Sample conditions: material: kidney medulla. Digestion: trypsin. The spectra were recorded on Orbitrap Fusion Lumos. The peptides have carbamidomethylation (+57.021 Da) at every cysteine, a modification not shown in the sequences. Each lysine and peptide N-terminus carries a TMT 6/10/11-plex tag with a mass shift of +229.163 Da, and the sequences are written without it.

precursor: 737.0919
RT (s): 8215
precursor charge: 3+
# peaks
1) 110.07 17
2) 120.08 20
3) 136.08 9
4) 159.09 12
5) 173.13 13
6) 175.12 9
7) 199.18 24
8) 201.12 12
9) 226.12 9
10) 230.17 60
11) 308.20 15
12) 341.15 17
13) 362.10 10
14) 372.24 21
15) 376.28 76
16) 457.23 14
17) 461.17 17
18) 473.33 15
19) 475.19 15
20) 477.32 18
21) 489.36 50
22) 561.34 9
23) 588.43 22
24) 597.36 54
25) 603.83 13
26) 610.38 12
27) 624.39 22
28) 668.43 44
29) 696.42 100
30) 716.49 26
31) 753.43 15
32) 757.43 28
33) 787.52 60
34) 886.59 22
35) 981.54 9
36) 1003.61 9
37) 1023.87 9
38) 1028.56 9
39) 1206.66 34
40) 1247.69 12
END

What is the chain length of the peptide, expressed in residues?
Length: 17 residues.

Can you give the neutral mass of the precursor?
In daltons, 2208.254, from (m/z − 1.00728) × 3.

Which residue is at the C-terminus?
Lysine [K].

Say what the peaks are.
  120.08 F immonium
  226.12 internal PQ
  230.17 cleaved tag
  308.20 internal PPL
  341.15 internal PQD
  372.24 b2
  376.28 y1
  477.32 y2
  597.36 b5
  603.83 y8 2+
  624.39 y3
  668.43 a6
  696.42 b6
  753.43 y4
  757.43 y11 2+
  981.54 y6
  1003.61 b9
  1206.66 y8

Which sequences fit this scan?
  AAPAGVPPLPQDLEFTK, 0.99

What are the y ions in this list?
y1, y2, y3, y4, y6, y8 and y11.

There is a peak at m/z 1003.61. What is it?
Peak m/z 1003.61 -> b9: the first 9 residues (AAPAGVPPL), charge 1+.